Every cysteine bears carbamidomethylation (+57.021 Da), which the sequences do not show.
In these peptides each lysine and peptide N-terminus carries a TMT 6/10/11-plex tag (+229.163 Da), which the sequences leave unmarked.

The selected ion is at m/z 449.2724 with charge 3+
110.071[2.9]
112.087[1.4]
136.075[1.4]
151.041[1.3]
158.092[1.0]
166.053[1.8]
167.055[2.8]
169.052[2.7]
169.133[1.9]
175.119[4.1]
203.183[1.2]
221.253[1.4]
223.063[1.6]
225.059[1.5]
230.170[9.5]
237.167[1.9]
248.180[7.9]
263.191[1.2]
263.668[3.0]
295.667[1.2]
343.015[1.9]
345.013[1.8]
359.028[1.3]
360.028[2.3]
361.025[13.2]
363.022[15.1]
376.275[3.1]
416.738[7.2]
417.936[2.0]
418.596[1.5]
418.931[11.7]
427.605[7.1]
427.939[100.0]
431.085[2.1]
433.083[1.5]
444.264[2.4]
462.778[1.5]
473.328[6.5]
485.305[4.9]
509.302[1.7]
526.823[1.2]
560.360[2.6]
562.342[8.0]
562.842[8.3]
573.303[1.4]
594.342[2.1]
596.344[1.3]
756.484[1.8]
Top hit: M[Oxidation]GRPVSPK (confidence 90%)
Explained intensity: 50%
Protein's organism: Oceanidesulfovibrio marinus
Neutral mass: 1344.795 Da
Ions assigned: y1+ 376.275 | y2+ 473.328 | y2++ 237.167 | y3+ 560.360 | y5+ 756.484 | y7++ 485.305 | b3++ 295.667 | b3-NH3+ 573.303 | prec-CH4SO+++ 427.939 | imm(R-NH3) 112.087 | tag ion 230.170

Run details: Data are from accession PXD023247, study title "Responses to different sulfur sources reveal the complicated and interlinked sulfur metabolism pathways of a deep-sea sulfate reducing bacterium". Biological source: Oceanidesulfovibrio marinus. Experimental condition: run type: fraction series; strain: CS1; material: cells. Protein digestion was performed with trypsin. Instrument: Q Exactive Plus (fragmentation by HCD).